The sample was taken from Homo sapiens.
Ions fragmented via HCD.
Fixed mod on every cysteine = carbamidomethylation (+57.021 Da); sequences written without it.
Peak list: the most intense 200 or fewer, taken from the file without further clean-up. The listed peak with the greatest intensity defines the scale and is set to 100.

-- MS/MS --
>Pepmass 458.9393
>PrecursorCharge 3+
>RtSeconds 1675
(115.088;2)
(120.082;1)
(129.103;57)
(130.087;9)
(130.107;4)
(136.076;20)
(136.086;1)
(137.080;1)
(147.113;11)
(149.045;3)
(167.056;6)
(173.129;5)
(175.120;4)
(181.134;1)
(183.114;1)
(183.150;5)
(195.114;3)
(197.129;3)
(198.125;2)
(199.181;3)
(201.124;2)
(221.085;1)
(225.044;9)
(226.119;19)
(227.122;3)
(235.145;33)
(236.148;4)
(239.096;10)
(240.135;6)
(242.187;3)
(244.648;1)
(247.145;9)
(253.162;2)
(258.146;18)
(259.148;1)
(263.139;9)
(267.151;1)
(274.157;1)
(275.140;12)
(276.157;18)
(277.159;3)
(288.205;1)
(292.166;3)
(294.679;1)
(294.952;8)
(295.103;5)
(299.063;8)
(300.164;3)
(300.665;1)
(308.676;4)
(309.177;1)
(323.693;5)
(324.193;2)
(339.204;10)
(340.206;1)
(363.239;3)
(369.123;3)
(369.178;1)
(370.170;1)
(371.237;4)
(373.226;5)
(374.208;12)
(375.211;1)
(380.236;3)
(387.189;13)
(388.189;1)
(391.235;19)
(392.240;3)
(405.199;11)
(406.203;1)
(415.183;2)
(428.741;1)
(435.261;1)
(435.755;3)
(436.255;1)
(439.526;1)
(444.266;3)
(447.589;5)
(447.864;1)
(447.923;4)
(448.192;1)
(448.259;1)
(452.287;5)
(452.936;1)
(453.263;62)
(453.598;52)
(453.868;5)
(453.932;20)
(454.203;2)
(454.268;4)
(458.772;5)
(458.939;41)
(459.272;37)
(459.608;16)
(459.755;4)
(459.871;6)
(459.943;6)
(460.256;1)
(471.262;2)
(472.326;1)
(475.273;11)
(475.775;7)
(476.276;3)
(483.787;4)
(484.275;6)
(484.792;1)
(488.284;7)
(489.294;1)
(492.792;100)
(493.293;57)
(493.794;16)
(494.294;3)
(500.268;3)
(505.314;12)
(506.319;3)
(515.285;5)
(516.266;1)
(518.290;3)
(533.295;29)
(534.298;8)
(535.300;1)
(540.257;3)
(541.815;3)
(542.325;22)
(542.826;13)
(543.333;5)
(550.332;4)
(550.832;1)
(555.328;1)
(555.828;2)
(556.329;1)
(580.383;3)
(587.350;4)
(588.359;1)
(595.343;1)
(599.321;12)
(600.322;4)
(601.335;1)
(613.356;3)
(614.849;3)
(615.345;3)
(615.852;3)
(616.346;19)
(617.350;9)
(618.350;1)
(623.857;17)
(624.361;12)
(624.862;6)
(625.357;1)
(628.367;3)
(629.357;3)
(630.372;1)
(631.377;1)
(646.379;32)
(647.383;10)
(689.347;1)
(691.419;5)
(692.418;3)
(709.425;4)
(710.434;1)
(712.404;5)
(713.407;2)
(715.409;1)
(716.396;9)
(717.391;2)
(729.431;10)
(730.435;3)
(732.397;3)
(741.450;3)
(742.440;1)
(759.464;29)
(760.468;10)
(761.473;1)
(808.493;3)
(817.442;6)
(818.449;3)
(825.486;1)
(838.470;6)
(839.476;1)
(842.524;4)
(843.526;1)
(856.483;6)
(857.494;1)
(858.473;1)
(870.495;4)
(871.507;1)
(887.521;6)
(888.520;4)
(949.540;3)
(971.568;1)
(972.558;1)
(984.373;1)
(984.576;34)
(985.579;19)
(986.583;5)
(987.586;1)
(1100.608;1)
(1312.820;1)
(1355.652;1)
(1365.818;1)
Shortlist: {"KYVPQLLKEEK": "99%"}
Modified residues: none | Calculated monoisotopic mass: 1373.7919 Da | Backbone bonds with an ion: 10 of 10 | From protein: Ecto-ADP-ribosyltransferase 3 (ART3, Q13508) | Protein positions: 50-60 | Residues whose order the peaks leave open: none
Fragment annotation: 129.103 is y1-H2O | 130.087 is y1-NH3 | 130.107 is y1-H2O M+1 | 136.076 is Imm-Y | 137.080 is Imm-Y M+1 | 147.113 is y1 | 197.129 is internal VP | 198.125 is internal PQ-CO | 226.119 is internal PQ | 227.122 is internal PQ M+1 | 235.145 is internal YV-CO | 236.148 is internal YV-CO M+1 | 242.187 is internal LK | 244.648 is b4++ | 258.146 is y2-H2O | 259.148 is y2-H2O M+1 | 263.139 is internal YV | 267.151 is y4++ | 274.157 is b2-H2O | 275.140 is b2-NH3 | 276.157 is y2 | 277.159 is y2 M+1 | 292.166 is b2 | 300.164 is b5-NH3++ | 300.665 is b5-NH3++ M+1 | 308.676 is b5++ | 309.177 is b5++ M+1 | 323.693 is y5++ | 324.193 is y5++ M+1 | 339.204 is internal PQL | 340.206 is internal PQL M+1 | 363.239 is a3 | 373.226 is b3-H2O | 374.208 is b3-NH3 | 375.211 is b3-NH3 M+1 | 380.236 is y6++ | 387.189 is y3-H2O | 388.189 is y3-H2O M+1 | 391.235 is b3 | 392.240 is b3 M+1 | 405.199 is y3 | 406.203 is y3 M+1 | 435.261 is y7-H2O++ | 435.755 is y7-NH3++ | 436.255 is y7-NH3++ M+1 | 444.266 is y7++ | 452.287 is internal PQLL | 452.936 is p-H2O+++ | 453.263 is p-NH3+++ | 453.598 is p-NH3+++ M+1 | 453.932 is p-NH3+++ M+2 | 454.268 is p-NH3+++ M+3 | 458.939 is p+++ | 459.272 is p+++ M+1 | 459.608 is p+++ M+2 | 459.943 is p+++ M+3 | 471.262 is b4-NH3 | 483.787 is y8-H2O++ | 484.275 is y8-NH3++ | 488.284 is b4 | 492.792 is y8++ | 493.293 is y8++ M+1 | 493.794 is y8++ M+2 | 494.294 is y8++ M+3 | 515.285 is y4-H2O | 516.266 is y4-NH3 | 533.295 is y4 | 534.298 is y4 M+1 | 535.300 is y4 M+2 | 541.815 is b9-NH3++ | 542.325 is y9++ | 542.826 is y9++ M+1 | 543.333 is y9++ M+2 | 550.332 is b9++ | 550.832 is b9++ M+1 | 580.383 is internal PQLLK | 599.321 is b5-NH3 | 600.322 is b5-NH3 M+1 | 614.849 is b10++ | 615.345 is y10-NH3++ | 615.852 is y10-NH3++ M+1 | 616.346 is b5 | 617.350 is b5 M+1 | 618.350 is b5 M+2 | 623.857 is y10++ | 624.361 is y10++ M+1 | 624.862 is y10++ M+2 | 628.367 is y5-H2O | 629.357 is y5-NH3 | 646.379 is y5 | 647.383 is y5 M+1 | 709.425 is internal PQLLKE | 710.434 is internal PQLLKE M+1 | 712.404 is b6-NH3 | 713.407 is b6-NH3 M+1 | 729.431 is b6 | 730.435 is b6 M+1 | 741.450 is y6-H2O | 742.440 is y6-NH3 | 759.464 is y6 | 760.468 is y6 M+1 | 761.473 is y6 M+2 | 825.486 is b7-NH3 | 842.524 is b7 | 843.526 is b7 M+1 | 870.495 is y7-NH3 | 887.521 is y7 | 888.520 is y7 M+1 | 984.576 is y8 | 985.579 is y8 M+1 | 986.583 is y8 M+2 | 987.586 is y8 M+3